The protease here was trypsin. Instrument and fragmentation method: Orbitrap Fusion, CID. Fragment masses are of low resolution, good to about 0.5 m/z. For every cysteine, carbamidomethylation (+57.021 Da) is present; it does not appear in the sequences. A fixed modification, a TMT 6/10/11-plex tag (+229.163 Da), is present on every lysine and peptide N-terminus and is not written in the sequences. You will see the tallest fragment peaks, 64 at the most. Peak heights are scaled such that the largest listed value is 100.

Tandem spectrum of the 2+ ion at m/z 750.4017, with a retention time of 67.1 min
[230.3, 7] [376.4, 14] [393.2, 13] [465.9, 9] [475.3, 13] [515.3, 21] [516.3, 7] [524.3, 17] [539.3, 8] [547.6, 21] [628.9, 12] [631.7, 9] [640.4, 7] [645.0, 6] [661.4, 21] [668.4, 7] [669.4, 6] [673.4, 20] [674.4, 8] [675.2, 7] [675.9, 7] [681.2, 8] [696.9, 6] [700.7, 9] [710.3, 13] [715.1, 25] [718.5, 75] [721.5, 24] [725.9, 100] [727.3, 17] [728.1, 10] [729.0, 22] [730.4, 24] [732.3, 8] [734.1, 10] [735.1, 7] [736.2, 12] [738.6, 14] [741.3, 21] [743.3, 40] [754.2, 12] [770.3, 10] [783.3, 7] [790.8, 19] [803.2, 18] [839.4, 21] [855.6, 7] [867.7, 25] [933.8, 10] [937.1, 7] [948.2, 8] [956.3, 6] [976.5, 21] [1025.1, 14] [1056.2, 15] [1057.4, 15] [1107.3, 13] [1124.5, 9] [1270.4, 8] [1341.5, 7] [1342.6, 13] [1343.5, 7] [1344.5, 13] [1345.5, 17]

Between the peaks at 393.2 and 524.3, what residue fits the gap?
The spacing comes out at 131.1. That corresponds to methionine (M), residue mass 131.0.

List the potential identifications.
{"YMWEGEVK": 0.99}

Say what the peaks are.
y1 (376.4) | b1 (393.2) | y2 (475.3) | b2 (524.3) | y4 (661.4) | b3 (710.3) | parent-18^2 (741.3) | b4 (839.4) | y6 (976.5) | b7 (1124.5)

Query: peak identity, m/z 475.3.
At m/z 475.3 the ion is y2, which denotes the last 2 residues (VK), charge 1+.

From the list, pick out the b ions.
b1, b2, b3, b4 and b7.